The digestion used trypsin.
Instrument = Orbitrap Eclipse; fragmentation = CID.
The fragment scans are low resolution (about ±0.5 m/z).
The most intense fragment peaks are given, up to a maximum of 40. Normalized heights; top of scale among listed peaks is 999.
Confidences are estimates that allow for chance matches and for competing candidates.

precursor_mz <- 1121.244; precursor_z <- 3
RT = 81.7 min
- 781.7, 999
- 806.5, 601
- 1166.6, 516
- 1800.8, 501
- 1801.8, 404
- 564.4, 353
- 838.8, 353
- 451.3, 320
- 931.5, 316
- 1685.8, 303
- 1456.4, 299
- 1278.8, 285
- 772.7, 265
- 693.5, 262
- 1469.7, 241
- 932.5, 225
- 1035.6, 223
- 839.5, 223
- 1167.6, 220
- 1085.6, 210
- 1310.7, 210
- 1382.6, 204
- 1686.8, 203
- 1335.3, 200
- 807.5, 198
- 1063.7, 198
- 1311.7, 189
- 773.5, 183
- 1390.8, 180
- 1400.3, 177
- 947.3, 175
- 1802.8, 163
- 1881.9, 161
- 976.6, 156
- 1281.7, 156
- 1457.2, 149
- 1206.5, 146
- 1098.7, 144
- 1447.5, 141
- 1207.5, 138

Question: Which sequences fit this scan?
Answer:
- (+304.21)-LEQYTNIDTSSEDPGNTESGILELK(+304.21) (prob. 99%)

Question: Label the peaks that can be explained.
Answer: 451.3 is y1; 564.4 is y2; 693.5 is y3; 781.7 is y12(2+); 806.5 is y4; 807.5 is y4+i; 838.8 is y13(2+); 947.3 is y15(2+); 976.6 is y6; 1035.6 is b6-H2O; 1063.7 is y7; 1085.6 is b17(2+); 1098.7 is y18(2+); 1166.6 is b7; 1167.6 is b7+i; 1278.8 is b21(2+); 1281.7 is b8; 1335.3 is b22(2+) or y22-H2O(2+); 1382.6 is b9; 1390.8 is y10-NH3 or b23-H2O(2+); 1447.5 is b24-H2O(2+); 1456.4 is b24(2+); 1469.7 is b10; 1685.8 is b12; 1686.8 is b12+i; 1800.8 is b13; 1801.8 is b13+i